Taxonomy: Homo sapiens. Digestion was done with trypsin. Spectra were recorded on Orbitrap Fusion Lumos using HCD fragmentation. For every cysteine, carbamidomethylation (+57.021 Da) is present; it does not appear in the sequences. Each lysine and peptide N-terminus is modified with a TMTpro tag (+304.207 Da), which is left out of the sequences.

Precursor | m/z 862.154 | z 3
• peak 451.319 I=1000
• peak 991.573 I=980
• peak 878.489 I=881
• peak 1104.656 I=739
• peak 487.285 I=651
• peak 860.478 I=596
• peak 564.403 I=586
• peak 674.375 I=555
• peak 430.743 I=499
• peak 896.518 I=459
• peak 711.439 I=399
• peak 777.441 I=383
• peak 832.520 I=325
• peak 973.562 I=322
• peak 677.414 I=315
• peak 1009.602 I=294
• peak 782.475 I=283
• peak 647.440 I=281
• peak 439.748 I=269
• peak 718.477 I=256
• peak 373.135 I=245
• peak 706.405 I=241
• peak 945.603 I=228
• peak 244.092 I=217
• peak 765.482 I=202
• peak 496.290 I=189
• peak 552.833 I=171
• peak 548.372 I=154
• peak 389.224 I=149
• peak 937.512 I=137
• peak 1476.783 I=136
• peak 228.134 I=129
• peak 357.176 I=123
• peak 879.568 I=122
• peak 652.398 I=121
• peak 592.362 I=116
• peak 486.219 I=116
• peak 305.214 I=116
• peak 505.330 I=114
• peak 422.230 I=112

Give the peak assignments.
228.134 int. IN; 244.092 int. NE; 305.214 tag ion; 357.176 int. INE; 373.135 int. NEE; 451.319 y1; 486.219 int. INEE; 505.330 b2; 564.403 y2; 592.362 b3; 647.440 y3-CH4SO; 706.405 b4; 711.439 y3; 718.477 y4-CH4SO; 777.441 b5; 782.475 y4; 832.520 y5-CH4SO; 860.478 b6-H2O; 878.489 b6; 896.518 y5; 945.603 y6-CH4SO; 973.562 b7-H2O; 991.573 b7; 1009.602 y6; 1104.656 b8; 1476.783 b11

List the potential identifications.
SLSNATIINEEVLNAM(ox)LK (0.99)

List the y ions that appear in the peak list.
y1, y2, y3, y4, y5 and y6.

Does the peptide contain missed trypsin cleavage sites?
It has none.